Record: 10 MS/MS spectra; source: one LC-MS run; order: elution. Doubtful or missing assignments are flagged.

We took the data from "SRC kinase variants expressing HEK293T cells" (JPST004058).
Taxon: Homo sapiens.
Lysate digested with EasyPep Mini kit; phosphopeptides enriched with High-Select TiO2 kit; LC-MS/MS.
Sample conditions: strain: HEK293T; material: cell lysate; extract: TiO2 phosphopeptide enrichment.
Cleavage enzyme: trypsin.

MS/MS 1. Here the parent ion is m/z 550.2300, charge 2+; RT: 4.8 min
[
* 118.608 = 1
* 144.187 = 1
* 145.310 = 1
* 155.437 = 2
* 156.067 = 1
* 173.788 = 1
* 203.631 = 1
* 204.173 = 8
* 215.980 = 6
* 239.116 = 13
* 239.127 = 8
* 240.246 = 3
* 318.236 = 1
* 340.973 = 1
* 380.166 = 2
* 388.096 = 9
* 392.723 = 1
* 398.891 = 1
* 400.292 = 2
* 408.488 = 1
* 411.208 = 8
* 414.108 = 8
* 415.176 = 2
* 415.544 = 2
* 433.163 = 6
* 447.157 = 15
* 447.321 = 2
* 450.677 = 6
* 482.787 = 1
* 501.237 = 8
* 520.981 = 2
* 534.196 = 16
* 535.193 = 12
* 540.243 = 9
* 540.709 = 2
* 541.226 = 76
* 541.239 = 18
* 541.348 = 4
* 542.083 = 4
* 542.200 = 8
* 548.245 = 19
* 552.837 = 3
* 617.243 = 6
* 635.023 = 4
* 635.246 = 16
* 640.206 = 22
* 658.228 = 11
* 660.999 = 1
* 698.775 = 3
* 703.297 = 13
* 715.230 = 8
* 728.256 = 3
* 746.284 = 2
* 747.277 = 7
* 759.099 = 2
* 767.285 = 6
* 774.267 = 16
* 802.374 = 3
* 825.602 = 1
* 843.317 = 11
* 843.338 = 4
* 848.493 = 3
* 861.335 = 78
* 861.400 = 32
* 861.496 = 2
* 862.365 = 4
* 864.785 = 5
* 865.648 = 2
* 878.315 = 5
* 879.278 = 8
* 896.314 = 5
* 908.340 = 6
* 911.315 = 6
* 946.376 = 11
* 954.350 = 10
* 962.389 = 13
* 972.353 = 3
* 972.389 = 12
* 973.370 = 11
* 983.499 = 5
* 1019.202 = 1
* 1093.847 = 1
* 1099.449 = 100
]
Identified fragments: 447.157 -> y3+; 534.196 -> y4+; 635.246 -> y5+; 861.335 -> y7+; 962.389 -> y8+; 239.116 -> b2+; 896.314 -> b7+; 617.243 -> y5-H2O+; 746.284 -> y6-H2O+; 843.338 -> y7-H2O+; 548.245 -> b5-H2O+; 878.315 -> b7-H2O+; 501.237 -> p-H3PO4++; 541.226 -> p-H2O++; 1099.449 -> p+; 715.230 -> internal PETSY(ph)G
Leading candidate: HTPETSY(ph)GK
Confidence: 0.99
Next best: none in contention
PTMs: phosphorylation on Y7 | Monoisotopic mass: 1098.4383 Da | Precursor mass error: +6.5 ppm | Bond coverage: 6 of 8 | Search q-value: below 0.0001 | Observed mass: 1098.445 Da | Order not fixed by the main ion series: P3-E4, G8-K9

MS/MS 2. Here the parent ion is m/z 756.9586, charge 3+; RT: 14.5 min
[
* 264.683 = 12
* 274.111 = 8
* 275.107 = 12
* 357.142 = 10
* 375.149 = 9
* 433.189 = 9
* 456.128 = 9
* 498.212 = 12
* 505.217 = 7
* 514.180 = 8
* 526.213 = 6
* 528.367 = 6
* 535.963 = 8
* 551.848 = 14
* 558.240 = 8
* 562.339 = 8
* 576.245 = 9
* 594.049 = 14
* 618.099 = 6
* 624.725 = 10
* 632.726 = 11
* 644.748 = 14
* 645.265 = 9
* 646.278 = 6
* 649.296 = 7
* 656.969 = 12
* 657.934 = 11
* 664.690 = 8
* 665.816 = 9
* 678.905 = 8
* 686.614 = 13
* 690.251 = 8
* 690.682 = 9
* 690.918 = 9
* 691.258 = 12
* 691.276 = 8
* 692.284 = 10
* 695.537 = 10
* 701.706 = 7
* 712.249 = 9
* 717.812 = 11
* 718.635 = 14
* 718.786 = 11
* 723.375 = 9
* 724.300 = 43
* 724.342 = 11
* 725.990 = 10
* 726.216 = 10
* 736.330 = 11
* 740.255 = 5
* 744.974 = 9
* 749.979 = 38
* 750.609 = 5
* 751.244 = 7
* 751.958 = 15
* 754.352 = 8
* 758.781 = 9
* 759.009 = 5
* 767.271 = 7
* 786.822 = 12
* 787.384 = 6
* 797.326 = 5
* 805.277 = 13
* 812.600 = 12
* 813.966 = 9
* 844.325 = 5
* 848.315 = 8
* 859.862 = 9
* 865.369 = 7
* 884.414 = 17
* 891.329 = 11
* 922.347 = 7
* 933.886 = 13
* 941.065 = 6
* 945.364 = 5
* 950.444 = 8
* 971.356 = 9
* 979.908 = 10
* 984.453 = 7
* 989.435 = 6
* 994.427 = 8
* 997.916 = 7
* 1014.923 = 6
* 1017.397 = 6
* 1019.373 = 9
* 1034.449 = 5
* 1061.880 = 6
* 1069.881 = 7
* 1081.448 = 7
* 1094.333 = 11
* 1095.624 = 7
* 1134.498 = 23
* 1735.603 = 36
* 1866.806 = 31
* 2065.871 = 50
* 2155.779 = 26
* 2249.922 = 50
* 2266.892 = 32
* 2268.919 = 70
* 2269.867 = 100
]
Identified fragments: 649.296 -> y5+; 736.330 -> y6+; 865.369 -> y7+; 433.189 -> y7++; 1081.448 -> y9+; 690.251 -> y17+++; 2155.779 -> y18+; 576.245 -> b5+; 767.271 -> b13++; 1735.603 -> b15+; 1061.880 -> b18++; 1069.881 -> y18-NH3++; 558.240 -> b5-H2O+; 645.265 -> b6-H2O+; 724.300 -> p-H3PO4+++
Leading candidate: LSQC(cam)SSKDS(ph)DSEESDC(cam)NIK
Confidence: 0.40
Next best: LSQC(cam)SS(ph)KDSDSEESDC(cam)NIK (0.30); LSQC(cam)S(ph)SKDSDSEESDC(cam)NIK (0.10); LS(ph)QC(cam)SSKDSDSEESDC(cam)NIK (0.10)
Observed mass: 2267.854 Da

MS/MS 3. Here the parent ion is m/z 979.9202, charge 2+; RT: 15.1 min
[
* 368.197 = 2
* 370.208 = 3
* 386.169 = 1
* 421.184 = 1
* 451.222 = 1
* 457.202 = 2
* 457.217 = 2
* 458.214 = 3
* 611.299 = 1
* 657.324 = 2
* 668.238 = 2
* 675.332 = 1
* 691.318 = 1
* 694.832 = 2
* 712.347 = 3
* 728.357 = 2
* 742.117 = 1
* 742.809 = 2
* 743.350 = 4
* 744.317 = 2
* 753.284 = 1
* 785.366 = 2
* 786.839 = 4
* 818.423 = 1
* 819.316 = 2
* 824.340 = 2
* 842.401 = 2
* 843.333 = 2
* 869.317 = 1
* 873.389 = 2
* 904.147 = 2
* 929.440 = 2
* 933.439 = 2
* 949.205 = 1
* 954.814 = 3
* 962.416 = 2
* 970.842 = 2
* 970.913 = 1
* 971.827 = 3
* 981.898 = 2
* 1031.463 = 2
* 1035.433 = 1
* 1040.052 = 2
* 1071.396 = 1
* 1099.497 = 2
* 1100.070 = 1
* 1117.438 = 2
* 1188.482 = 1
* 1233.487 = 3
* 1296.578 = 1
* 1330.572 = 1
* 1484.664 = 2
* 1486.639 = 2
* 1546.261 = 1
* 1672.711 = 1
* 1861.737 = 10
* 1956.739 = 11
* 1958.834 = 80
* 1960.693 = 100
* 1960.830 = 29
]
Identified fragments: 675.332 -> y6+; 1117.438 -> y10+; 1330.572 -> y12+; 742.809 -> y14++; 1672.711 -> y16+; 728.357 -> b8+; 842.401 -> b9+; 929.440 -> b10+; 657.324 -> y6-H2O+; 457.202 -> b5-H2O+; 1099.497 -> b12-H2O+; 970.913 -> p-H2O++; 1958.834 -> p+
Leading candidate: TNATSPGVNSSTS(ph)PQSTDK
Confidence: 0.55
Next best: TNATSPGVNSS(ph)TSPQSTDK (0.15); TNATSPGVNSST(ph)SPQSTDK (0.10)
Observed mass: 1957.826 Da

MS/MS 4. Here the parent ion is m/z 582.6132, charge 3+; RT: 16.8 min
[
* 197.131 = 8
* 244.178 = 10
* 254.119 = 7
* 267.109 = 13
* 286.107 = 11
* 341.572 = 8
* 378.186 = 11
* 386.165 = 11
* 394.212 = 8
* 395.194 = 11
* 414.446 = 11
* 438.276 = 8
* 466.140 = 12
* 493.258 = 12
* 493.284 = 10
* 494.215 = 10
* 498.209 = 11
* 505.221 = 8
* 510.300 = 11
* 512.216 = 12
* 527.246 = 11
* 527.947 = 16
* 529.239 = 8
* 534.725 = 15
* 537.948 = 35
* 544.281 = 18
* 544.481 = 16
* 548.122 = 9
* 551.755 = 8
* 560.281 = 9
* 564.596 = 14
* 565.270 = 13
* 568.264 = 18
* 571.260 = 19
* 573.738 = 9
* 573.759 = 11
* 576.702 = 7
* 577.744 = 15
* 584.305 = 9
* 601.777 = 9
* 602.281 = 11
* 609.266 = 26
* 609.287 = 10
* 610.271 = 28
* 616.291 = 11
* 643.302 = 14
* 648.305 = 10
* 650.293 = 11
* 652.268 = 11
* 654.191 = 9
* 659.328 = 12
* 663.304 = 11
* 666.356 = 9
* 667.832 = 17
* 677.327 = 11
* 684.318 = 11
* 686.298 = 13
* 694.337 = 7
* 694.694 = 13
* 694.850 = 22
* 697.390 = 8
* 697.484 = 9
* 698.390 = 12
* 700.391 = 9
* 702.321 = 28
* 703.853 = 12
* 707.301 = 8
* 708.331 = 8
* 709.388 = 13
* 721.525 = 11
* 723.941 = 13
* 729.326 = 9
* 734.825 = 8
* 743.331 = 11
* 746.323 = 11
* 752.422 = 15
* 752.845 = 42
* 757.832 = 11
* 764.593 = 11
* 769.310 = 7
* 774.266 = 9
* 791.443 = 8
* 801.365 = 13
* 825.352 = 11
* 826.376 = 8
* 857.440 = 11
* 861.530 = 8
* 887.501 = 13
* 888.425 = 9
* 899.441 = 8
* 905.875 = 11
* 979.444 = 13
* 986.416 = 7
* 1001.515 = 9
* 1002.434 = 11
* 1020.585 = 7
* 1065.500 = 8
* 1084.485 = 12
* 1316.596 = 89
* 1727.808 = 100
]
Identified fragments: 512.216 -> y4+; 609.266 -> y5+; 746.323 -> y6+; 1002.434 -> y8+; 601.777 -> y10++; 1316.596 -> y11+; 702.321 -> y12++; 752.845 -> y13++; 544.281 -> b5+; 1084.485 -> y9-NH3+; 650.293 -> y11-NH3++; 703.853 -> y13-H3PO4++; 527.246 -> b5-NH3+; 560.281 -> b10-H2O++; 743.331 -> b13-NH3++; 602.281 -> y10++ M+1
Leading candidate: QLTSNTVQQHPST(ph)PK
Confidence: 0.60
Next best: QLTSNTVQQHPS(ph)TPK (0.40)
Observed mass: 1744.818 Da

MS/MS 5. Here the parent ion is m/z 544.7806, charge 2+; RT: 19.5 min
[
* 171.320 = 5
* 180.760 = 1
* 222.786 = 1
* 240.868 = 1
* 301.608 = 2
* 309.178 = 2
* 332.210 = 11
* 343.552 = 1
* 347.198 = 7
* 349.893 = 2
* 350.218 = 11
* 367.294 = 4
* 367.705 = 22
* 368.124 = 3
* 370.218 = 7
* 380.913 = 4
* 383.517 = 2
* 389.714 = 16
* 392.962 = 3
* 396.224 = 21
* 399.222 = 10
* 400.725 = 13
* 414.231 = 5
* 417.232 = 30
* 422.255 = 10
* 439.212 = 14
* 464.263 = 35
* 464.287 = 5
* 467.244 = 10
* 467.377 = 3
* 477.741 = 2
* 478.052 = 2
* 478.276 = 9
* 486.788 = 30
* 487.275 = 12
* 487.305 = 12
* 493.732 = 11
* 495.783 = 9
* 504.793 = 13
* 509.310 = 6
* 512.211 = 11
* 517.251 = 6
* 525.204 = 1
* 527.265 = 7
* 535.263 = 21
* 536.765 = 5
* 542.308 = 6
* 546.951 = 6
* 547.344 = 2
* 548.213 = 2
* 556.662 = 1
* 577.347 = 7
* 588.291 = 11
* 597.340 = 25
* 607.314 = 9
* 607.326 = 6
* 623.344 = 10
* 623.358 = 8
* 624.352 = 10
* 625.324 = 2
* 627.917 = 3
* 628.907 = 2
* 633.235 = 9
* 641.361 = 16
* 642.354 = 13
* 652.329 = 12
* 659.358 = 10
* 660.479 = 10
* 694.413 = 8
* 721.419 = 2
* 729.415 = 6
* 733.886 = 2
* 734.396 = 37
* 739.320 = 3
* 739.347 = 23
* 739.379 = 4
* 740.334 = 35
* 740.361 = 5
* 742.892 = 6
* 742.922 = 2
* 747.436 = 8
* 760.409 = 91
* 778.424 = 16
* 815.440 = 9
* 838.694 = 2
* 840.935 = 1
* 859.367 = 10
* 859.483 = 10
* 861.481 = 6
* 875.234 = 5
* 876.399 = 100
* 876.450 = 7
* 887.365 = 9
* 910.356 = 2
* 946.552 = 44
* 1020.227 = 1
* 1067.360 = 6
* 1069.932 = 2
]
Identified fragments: 512.211 -> y4+; 739.347 -> y6+; 876.399 -> y7+; 350.218 -> b3+; 464.263 -> b4+; 577.347 -> b5+; 414.231 -> y4-H3PO4+; 641.361 -> y6-H3PO4+; 778.424 -> y7-H3PO4+; 859.367 -> y7-NH3+; 389.714 -> y7-H3PO4++; 332.210 -> b3-H2O+; 495.783 -> p-H3PO4++
Leading candidate: LVHNLTS(ph)PK
Confidence: 0.55
Next best: LVHNLT(ph)SPK (0.45)
Observed mass: 1087.547 Da

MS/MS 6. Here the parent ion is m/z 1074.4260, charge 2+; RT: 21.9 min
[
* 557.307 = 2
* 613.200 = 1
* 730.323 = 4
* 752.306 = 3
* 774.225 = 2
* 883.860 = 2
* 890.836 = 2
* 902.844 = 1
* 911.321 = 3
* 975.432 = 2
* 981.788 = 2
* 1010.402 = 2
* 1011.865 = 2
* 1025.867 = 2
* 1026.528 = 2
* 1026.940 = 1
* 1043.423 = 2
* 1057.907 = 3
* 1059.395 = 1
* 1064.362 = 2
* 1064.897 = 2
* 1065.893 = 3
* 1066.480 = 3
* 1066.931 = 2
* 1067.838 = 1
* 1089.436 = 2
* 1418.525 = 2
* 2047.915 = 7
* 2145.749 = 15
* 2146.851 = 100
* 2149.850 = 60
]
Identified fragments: 1059.395 -> y9+; 1418.525 -> y12+; 730.323 -> b6+; 1089.436 -> b9+; 1065.893 -> p-NH3++
Leading candidate: KDEELDPM(ox)DPSSYS(ph)DAPR
Confidence: 0.25
Next best: KDEELDPM(ox)DPSS(ph)YSDAPR (0.20); KDEELDPM(ox)DPS(ph)SYSDAPR (0.10); KDEELDPM(ox)DPSSY(ph)SDAPR (0.05)
Observed mass: 2146.837 Da

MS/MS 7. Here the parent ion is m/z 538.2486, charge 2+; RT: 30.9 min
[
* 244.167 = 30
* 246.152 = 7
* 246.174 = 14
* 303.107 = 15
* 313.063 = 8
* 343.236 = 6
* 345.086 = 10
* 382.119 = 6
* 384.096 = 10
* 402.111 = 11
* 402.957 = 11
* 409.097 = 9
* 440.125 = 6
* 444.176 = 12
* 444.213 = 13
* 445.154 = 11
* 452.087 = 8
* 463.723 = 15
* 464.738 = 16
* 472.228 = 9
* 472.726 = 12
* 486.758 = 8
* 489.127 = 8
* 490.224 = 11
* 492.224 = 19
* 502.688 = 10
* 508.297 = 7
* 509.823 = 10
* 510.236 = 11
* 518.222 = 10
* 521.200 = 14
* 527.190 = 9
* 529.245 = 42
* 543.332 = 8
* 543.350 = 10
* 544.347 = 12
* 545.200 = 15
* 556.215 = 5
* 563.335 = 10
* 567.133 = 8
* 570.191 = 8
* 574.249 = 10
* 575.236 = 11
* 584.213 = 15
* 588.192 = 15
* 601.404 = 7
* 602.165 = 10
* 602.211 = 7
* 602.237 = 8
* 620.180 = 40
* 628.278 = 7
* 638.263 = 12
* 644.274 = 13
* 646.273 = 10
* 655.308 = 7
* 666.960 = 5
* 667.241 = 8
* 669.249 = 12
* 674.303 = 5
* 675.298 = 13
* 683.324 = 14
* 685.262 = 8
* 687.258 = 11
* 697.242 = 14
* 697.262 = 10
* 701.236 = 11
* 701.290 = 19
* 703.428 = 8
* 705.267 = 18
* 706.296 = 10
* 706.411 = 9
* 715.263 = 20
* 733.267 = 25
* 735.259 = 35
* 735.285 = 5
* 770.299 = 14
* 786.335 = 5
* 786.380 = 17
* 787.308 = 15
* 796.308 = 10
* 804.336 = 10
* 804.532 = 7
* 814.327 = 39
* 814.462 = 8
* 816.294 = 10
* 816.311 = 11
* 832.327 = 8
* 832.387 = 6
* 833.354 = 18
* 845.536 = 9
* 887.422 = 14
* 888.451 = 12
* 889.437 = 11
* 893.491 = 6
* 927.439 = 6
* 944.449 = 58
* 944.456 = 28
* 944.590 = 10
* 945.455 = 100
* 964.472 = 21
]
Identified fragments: 244.167 -> y2+; 343.236 -> y3+; 543.350 -> y5+; 786.380 -> y6+; 887.422 -> y7+; 444.213 -> y7++; 944.449 -> y8+; 472.726 -> y8++; 620.180 -> b5+; 733.267 -> b6+; 832.327 -> b7+; 927.439 -> y8-NH3+; 463.723 -> y8-H2O++; 602.165 -> b5-H2O+; 715.263 -> b6-H2O+; 814.327 -> b7-H2O+; 705.267 -> a6+; 804.336 -> a7+; 529.245 -> p-H2O++; 545.200 -> internal TY(ph)SL
Leading candidate: MGTY(ph)SLVPK
Confidence: 0.99
Next best: none in contention
PTMs: phosphorylation on Y4 | Monoisotopic mass: 1074.4821 Da | Precursor mass error: +0.5 ppm | Bond coverage: 7 of 8 | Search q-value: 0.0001 | Observed mass: 1074.483 Da | Order not fixed by the main ion series: P8-K9

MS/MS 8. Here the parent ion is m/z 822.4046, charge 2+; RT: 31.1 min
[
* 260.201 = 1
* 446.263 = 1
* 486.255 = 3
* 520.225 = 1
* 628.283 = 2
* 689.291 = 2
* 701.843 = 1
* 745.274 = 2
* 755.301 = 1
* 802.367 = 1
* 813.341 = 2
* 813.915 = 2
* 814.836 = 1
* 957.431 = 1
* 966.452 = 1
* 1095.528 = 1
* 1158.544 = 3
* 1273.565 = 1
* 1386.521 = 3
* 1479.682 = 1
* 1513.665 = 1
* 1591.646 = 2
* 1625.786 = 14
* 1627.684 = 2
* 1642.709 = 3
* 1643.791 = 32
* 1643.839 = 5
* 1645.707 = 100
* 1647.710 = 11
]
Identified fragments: 260.201 -> y2+; 1158.544 -> y9+; 1273.565 -> y10+; 486.255 -> b4+; 628.283 -> y10-H2O++; 1479.682 -> b12-H2O+; 1643.791 -> p+
Leading candidate: ELKDPDQLY(ph)TTLK
Confidence: 0.55
Next best: ELKDPDQLYT(ph)TLK (0.15); ELKDPDQLYTT(ph)LK (0.15)
Observed mass: 1642.795 Da

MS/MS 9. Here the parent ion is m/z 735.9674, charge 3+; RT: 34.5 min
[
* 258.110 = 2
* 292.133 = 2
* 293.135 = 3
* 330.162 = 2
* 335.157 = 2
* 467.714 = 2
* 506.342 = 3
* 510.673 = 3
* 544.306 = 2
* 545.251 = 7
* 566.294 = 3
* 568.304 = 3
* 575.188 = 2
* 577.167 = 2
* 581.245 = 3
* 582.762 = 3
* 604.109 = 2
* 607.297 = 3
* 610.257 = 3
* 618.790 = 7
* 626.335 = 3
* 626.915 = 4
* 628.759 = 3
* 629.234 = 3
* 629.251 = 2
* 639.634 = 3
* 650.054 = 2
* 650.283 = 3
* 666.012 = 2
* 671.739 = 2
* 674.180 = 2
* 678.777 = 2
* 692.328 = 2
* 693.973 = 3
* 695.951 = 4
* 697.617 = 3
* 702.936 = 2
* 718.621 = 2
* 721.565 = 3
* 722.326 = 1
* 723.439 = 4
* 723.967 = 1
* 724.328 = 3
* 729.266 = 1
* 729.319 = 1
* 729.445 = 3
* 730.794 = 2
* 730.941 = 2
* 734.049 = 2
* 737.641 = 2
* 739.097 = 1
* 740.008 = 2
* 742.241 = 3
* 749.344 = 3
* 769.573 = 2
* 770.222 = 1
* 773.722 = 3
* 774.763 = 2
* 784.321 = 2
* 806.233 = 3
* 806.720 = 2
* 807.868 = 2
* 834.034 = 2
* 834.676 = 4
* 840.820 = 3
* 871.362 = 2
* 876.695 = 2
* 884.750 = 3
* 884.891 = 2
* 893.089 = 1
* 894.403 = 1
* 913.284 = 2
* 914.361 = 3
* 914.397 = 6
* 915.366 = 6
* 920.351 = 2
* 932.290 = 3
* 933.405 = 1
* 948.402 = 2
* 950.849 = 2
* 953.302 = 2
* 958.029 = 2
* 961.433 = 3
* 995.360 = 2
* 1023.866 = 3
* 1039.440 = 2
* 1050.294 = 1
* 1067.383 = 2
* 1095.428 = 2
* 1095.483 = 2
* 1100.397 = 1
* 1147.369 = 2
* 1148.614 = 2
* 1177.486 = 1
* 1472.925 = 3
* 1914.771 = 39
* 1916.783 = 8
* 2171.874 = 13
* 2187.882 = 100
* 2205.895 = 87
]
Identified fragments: 933.405 -> y8+; 545.251 -> y9++; 618.790 -> y10++; 692.328 -> y11++; 749.344 -> y12++; 914.361 -> y14++; 1914.771 -> y15+; 1039.440 -> y16++; 292.133 -> b2+; 806.233 -> b6-NH3+; 953.302 -> b7-NH3+; 1100.397 -> b8-NH3+; 920.351 -> b14-H2O++; 2205.895 -> p+
Leading candidate: QYSSY(ph)NFFRPDNEEAMK
Confidence: 0.50
Next best: QY(ph)SSYNFFRPDNEEAMK (0.20); QYSS(ph)YNFFRPDNEEAMK (0.15); QYS(ph)SYNFFRPDNEEAMK (0.10)
Observed mass: 2204.880 Da

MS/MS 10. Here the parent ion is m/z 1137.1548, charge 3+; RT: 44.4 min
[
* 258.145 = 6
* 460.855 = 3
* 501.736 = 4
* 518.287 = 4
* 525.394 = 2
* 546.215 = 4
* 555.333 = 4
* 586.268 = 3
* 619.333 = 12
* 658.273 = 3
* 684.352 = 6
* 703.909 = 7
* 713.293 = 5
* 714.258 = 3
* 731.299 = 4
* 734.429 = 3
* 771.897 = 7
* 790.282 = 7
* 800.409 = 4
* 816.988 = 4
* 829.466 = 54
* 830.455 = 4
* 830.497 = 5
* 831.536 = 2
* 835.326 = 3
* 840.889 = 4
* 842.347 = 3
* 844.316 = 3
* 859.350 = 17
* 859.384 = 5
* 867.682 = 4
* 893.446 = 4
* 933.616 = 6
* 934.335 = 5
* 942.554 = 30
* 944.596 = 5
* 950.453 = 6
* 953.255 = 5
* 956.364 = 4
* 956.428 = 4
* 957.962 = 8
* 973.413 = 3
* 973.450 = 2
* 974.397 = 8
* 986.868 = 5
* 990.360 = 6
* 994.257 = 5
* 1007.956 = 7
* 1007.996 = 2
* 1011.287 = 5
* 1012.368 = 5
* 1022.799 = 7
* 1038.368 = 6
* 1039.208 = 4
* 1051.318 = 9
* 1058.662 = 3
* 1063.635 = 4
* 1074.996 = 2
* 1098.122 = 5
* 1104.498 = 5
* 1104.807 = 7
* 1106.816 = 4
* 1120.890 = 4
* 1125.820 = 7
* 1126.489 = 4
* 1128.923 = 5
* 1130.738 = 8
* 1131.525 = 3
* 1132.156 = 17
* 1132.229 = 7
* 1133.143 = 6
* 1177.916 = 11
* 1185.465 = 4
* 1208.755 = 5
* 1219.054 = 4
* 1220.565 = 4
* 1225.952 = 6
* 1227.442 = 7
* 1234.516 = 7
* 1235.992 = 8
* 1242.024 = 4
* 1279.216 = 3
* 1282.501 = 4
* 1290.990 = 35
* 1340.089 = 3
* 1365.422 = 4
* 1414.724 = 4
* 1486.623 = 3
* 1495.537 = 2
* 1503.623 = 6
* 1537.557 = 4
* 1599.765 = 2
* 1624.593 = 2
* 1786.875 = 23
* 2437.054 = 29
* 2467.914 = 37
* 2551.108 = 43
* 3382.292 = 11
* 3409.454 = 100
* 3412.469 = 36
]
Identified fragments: 518.287 -> y4+; 619.333 -> y5+; 829.466 -> y7+; 942.554 -> y8+; 1414.724 -> y12+; 771.897 -> y13++; 800.409 -> y14++; 893.446 -> y16++; 957.962 -> y17++; 2437.054 -> y21+; 1219.054 -> y21++; 2551.108 -> y22+; 1340.089 -> y23++; 546.215 -> b5+; 731.299 -> b7+; 859.350 -> b8+; 973.413 -> b9+; 1495.537 -> b13+; 1624.593 -> b14+; 2467.914 -> b22+; 258.145 -> y2-H2O+; 713.293 -> b7-H2O+; 714.258 -> b7-NH3+; 956.364 -> b9-NH3+; 1104.498 -> p-H3PO4+++; 3409.454 -> p+
Leading candidate: ETNNSNAQNPS(ph)EEEGEGQDEDILPLTLEEK
Confidence: 0.90
Next best: none in contention
PTMs: phosphorylation on S11 | Monoisotopic mass: 3408.4366 Da | Precursor mass error: +1.8 ppm | Bond coverage: 13 of 29 | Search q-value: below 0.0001 | Observed mass: 3408.443 Da | Order not fixed by the main ion series: E1-S5, N6-A7, P10-E13, G15-E16, D19-I22, P24-L25, L27-K30